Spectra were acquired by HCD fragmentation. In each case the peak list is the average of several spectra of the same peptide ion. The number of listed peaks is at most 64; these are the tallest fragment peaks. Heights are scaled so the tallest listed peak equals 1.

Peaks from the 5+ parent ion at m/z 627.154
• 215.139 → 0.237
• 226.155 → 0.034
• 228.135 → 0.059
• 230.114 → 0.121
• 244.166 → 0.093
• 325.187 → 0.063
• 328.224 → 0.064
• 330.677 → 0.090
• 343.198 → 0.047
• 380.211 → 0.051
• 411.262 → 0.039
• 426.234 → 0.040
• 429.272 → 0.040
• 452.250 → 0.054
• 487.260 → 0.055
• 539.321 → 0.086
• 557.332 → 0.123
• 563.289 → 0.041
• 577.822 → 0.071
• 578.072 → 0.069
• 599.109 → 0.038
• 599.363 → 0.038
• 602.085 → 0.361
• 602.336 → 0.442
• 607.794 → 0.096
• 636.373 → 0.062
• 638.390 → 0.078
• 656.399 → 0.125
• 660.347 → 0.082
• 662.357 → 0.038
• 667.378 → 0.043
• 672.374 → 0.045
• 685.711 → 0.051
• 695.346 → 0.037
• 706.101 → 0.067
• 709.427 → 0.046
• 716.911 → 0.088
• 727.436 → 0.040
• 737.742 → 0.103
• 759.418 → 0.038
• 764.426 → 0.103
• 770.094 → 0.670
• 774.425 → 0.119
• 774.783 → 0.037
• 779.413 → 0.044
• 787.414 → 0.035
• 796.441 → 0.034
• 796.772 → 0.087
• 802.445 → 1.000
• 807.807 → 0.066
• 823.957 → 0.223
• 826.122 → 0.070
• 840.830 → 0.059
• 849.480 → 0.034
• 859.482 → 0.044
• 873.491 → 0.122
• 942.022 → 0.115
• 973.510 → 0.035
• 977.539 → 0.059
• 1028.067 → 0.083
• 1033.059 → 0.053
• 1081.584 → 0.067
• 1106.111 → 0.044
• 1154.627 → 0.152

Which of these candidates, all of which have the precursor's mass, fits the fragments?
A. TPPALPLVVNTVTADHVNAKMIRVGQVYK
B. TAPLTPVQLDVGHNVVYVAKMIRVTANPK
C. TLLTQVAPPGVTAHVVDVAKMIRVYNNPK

C; TLLTQVAPPGVTAHVVDVAKMIRVYNNPK.

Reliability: 0.99
Marked peaks: 802.445: y22 3+, 770.094: y21 3+, 215.139: b2, 823.957: y14 2+, 1154.627: y21 2+, 656.399: b6, 557.332: b5, 873.491: y15 2+, 230.114: internal TQ, 774.425: y13 2+, 942.022: y16 2+, 737.742: y20 3+, 244.166: y2, 716.911: y12 2+, 539.321: b5-H2O, 1028.067: y18 2+, 638.390: b6-H2O, 826.122: y23 3+, 328.224: b3, 325.187: internal LTQ-H2O, 228.135: internal QV, 977.539: y17 2+, 452.250: internal PPGVT, 685.711: y18 3+, 343.198: internal LTQ, 709.427: b7-H2O, 1106.111: y20 2+, 667.378: y11 2+, 563.289: internal PGVTAH, 429.272: b4, 426.234: internal PGVTA, 727.436: b7, 411.262: b4-H2O, 226.155: y2-H2O